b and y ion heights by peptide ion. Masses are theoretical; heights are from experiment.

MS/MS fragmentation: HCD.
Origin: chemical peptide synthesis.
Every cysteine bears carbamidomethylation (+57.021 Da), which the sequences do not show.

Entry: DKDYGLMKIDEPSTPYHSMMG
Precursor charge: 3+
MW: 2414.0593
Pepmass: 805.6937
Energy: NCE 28
mz: 207.080; y: 535; assignment: y2
mz: 244.129; y: 815; assignment: b2
mz: 338.120; y: 140; assignment: y3
mz: 359.156; y: 693; assignment: b3
mz: 411.667; y: 92; assignment: y7^2
mz: 425.152; y: 106; assignment: y4
mz: 522.219; y: 344; assignment: b4
mz: 532.776; y: 332; assignment: b9^2
mz: 554.234; y: 894; assignment: y10^2
mz: 562.211; y: 407; assignment: y5
mz: 579.241; y: 127; assignment: b5
mz: 590.289; y: 686; assignment: b10^2
mz: 654.811; y: 761; assignment: b11^2
mz: 692.325; y: 428; assignment: b6
mz: 703.337; y: 140; assignment: b12^2
mz: 746.853; y: 192; assignment: b13^2
mz: 796.858; y: 498; assignment: y14^2
mz: 797.377; y: 535; assignment: b14^2
mz: 822.327; y: 999; assignment: y7
mz: 823.365; y: 620; assignment: b7
mz: 862.378; y: 119; assignment: y15^2
mz: 918.920; y: 154; assignment: y16^2
mz: 923.375; y: 263; assignment: y8
mz: 927.435; y: 193; assignment: b16^2
mz: 947.431; y: 597; assignment: y17^2
mz: 951.460; y: 283; assignment: b8
mz: 995.964; y: 175; assignment: b17^2
mz: 1010.407; y: 280; assignment: y9
mz: 1028.963; y: 553; assignment: y18^2
mz: 1064.544; y: 168; assignment: b9
mz: 1086.476; y: 832; assignment: y19^2
mz: 1105.001; y: 140; assignment: b19^2
mz: 1107.460; y: 888; assignment: y10
mz: 1179.571; y: 151; assignment: b10
mz: 1236.502; y: 135; assignment: y11
mz: 1308.614; y: 373; assignment: b11
mz: 1351.529; y: 172; assignment: y12

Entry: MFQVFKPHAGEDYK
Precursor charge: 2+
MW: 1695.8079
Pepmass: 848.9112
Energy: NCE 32
mz: 147.113; y: 125; assignment: y1
mz: 279.116; y: 230; assignment: b2
mz: 310.176; y: 409; assignment: y2
mz: 407.175; y: 797; assignment: b3
mz: 506.243; y: 213; assignment: b4
mz: 611.267; y: 114; assignment: y5
mz: 653.312; y: 125; assignment: b5
mz: 682.304; y: 277; assignment: y6
mz: 694.327; y: 95; assignment: b12^2
mz: 709.857; y: 96; assignment: y12^2
mz: 819.363; y: 130; assignment: y7
mz: 916.416; y: 999; assignment: y8
mz: 1044.511; y: 178; assignment: y9
mz: 1191.579; y: 441; assignment: y10
mz: 1290.648; y: 231; assignment: y11

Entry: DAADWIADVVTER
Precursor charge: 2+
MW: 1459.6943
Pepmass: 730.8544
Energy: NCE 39
mz: 175.119; y: 377; assignment: y1
mz: 187.071; y: 952; assignment: b2
mz: 258.108; y: 314; assignment: b3
mz: 304.162; y: 73; assignment: y2
mz: 373.135; y: 470; assignment: b4
mz: 405.209; y: 174; assignment: y3
mz: 504.278; y: 169; assignment: y4
mz: 559.215; y: 159; assignment: b5
mz: 603.346; y: 678; assignment: y5
mz: 672.299; y: 26; assignment: b6
mz: 718.373; y: 276; assignment: y6
mz: 789.410; y: 999; assignment: y7
mz: 902.494; y: 575; assignment: y8
mz: 1088.573; y: 227; assignment: y9
mz: 1203.600; y: 137; assignment: y10
mz: 1274.638; y: 33; assignment: y11

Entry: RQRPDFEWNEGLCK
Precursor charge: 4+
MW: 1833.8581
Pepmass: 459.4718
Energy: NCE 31
mz: 147.113; y: 406; assignment: y1
mz: 210.617; y: 17; assignment: y3^2
mz: 221.138; y: 25; assignment: b3^2
mz: 307.143; y: 461; assignment: y2
mz: 327.178; y: 432; assignment: b5^2
mz: 400.712; y: 163; assignment: b6^2
mz: 420.228; y: 155; assignment: y3
mz: 465.233; y: 999; assignment: b7^2
mz: 477.249; y: 431; assignment: y4
mz: 558.273; y: 217; assignment: b8^2
mz: 563.591; y: 27; assignment: b13^3
mz: 606.292; y: 176; assignment: y5
mz: 615.294; y: 488; assignment: b9^2
mz: 653.348; y: 29; assignment: b5
mz: 679.815; y: 24; assignment: b10^2
mz: 708.326; y: 20; assignment: b11^2
mz: 720.334; y: 26; assignment: y6
mz: 929.459; y: 18; assignment: b7

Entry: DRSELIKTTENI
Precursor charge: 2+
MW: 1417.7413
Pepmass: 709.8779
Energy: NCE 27
mz: 132.102; y: 32; assignment: y1
mz: 246.145; y: 233; assignment: y2
mz: 272.135; y: 64; assignment: b2
mz: 375.187; y: 69; assignment: y3
mz: 472.264; y: 45; assignment: b8^2
mz: 476.235; y: 84; assignment: y4
mz: 488.210; y: 103; assignment: b4
mz: 522.788; y: 45; assignment: b9^2
mz: 577.283; y: 110; assignment: y5
mz: 587.309; y: 388; assignment: b10^2
mz: 601.294; y: 200; assignment: b5
mz: 644.331; y: 466; assignment: b11^2
mz: 652.364; y: 728; assignment: y11^2
mz: 705.378; y: 305; assignment: y6
mz: 714.378; y: 999; assignment: b6
mz: 818.462; y: 47; assignment: y7
mz: 842.473; y: 453; assignment: b7
mz: 931.546; y: 28; assignment: y8
mz: 943.521; y: 139; assignment: b8
mz: 1044.568; y: 84; assignment: b9
mz: 1147.620; y: 33; assignment: y10
mz: 1173.611; y: 107; assignment: b10

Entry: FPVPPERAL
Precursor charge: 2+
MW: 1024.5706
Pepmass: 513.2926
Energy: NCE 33
mz: 132.102; y: 17; assignment: y1
mz: 203.139; y: 4; assignment: y2
mz: 245.128; y: 360; assignment: b2
mz: 293.171; y: 27; assignment: y5^2
mz: 341.698; y: 496; assignment: y6^2
mz: 344.197; y: 64; assignment: b3
mz: 359.240; y: 29; assignment: y3
mz: 391.232; y: 9; assignment: y7^2
mz: 441.250; y: 5; assignment: b4
mz: 488.283; y: 10; assignment: y4
mz: 585.336; y: 198; assignment: y5
mz: 682.388; y: 999; assignment: y6
mz: 781.457; y: 193; assignment: y7
mz: 878.509; y: 47; assignment: y8